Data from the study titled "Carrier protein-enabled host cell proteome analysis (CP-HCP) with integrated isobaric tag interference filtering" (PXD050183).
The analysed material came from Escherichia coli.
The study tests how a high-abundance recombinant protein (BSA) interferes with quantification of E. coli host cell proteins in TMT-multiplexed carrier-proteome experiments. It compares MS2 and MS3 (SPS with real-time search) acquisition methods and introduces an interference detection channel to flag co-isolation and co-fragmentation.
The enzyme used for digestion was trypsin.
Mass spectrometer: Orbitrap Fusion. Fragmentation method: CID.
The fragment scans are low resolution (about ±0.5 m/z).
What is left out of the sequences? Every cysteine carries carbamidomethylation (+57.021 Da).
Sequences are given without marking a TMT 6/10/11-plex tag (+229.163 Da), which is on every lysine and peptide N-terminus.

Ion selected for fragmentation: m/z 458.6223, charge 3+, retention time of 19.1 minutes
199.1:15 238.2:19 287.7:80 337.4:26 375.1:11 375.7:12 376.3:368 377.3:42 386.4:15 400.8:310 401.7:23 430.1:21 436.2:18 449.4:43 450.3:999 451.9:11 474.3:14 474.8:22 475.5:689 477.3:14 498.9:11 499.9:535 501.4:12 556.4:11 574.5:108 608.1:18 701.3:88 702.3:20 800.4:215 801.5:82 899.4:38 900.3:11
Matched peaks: 287.7 = y3^2 | 337.4 = y4^2 | 376.3 = y1 | 377.3 = y1 M+1 | 400.8 = b6^2 | 450.3 = b7^2 | 475.5 = y2 | 499.9 = b8^2 | 574.5 = y3 | 701.3 = b5 | 702.3 = b5 M+1 | 800.4 = b6 | 801.5 = b6 M+1 | 899.4 = b7 | 900.3 = b7 M+1
Peptide: VDGAEVVVK (confidence 99%)
Calculated mass: 1372.8332 Da
Precursor error: +8.7 ppm
Share of listed intensity explained: 93%
Backbone bonds with an ion: 4 of 8
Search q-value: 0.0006
Measured neutral mass: 1372.845 Da
Order not fixed by the main ion series: V1-E5